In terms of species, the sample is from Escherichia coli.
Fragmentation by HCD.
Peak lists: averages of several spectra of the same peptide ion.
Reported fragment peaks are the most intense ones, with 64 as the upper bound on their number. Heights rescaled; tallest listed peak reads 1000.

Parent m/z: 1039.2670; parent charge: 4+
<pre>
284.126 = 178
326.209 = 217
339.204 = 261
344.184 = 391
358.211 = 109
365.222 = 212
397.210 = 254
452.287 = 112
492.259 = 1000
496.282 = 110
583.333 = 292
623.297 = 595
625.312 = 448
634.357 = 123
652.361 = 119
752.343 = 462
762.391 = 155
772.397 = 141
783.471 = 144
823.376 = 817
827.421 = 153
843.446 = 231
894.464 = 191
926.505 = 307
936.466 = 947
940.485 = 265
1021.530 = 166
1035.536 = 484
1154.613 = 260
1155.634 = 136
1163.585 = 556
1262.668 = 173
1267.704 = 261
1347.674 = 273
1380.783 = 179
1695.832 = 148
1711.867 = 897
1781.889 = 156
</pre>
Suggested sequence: LFPIQLAENQLLLDDSYN(+0.98)AN(+0.98)VGSMTAAVQVLAEMPGYR
Chance of being right: 0.90
Other candidates: n/a
Calculated monoisotopic mass: 4153.0388 Da; Explained intensity: 58%; Bonds covered: 14 of 37; From protein: UDP-N-acetylmuramoyl-tripeptide--D-alanyl-D-alanine ligase (murF, P11880); Protein positions: 317-354; Taxon: Escherichia coli; Order not shown by the fragments: L1-P3, I4-A7, E8-Q10, L13-N20, V21-A27, P35-R38
Fragment ions:
<pre>
284.126 = 178 = ?
326.209 = 217 = ?
339.204 = 261 = internal-PIQ
344.184 = 391 = ?
358.211 = 109 = b3+
365.222 = 212 = ?
397.210 = 254 = ?
452.287 = 112 = internal-PIQL
492.259 = 1000 = y4+
496.282 = 110 = ?
583.333 = 292 = ?
623.297 = 595 = y5+
625.312 = 448 = ?
634.357 = 123 = ?
652.361 = 119 = internal-PIQLAE
752.343 = 462 = y6+
762.391 = 155 = ?
772.397 = 141 = ?
783.471 = 144 = b7+
823.376 = 817 = y7+
827.421 = 153 = ?
843.446 = 231 = ?
894.464 = 191 = ?
926.505 = 307 = ?
936.466 = 947 = y8+
940.485 = 265 = y18++
1021.530 = 166 = ?
1035.536 = 484 = y9+
1154.613 = 260 = b10+
1155.634 = 136 = b10+ isotope
1163.585 = 556 = y10+
1262.668 = 173 = y11+
1267.704 = 261 = b11+
1347.674 = 273 = ?
1380.783 = 179 = b12+
1695.832 = 148 = ?
1711.867 = 897 = ?
1781.889 = 156 = ?
</pre>